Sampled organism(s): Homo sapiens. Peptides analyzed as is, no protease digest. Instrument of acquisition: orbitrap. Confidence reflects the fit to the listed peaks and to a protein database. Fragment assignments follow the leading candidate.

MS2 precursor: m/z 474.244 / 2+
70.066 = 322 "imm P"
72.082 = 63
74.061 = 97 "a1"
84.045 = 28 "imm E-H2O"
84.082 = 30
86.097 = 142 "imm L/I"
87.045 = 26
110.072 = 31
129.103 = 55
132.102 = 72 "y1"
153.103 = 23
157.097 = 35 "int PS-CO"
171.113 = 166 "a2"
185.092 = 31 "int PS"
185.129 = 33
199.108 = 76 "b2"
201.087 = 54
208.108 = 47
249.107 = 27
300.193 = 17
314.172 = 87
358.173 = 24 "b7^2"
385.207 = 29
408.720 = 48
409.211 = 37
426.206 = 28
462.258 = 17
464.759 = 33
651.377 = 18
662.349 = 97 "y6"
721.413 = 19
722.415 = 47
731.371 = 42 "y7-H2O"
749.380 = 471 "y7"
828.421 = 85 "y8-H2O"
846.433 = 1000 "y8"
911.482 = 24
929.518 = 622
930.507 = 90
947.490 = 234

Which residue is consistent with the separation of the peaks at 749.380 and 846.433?
Delta = 97.053; match: proline (P) (residue mass 97.053).

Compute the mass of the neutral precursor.
With 1.00728 as the proton mass, (m/z − 1.00728) × 2 = 946.473 Da.

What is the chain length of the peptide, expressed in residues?
Peptide length = 9 residues.

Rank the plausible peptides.
- TPSSREGTL (99%)

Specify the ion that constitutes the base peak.
m/z 846.433 is due to y8, that is, the last 8 residues (PSSREGTL), charge 1+.

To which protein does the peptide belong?
Receptor tyrosine-protein kinase erbB-3 (ERBB3, P21860), residues 1169 to 1177.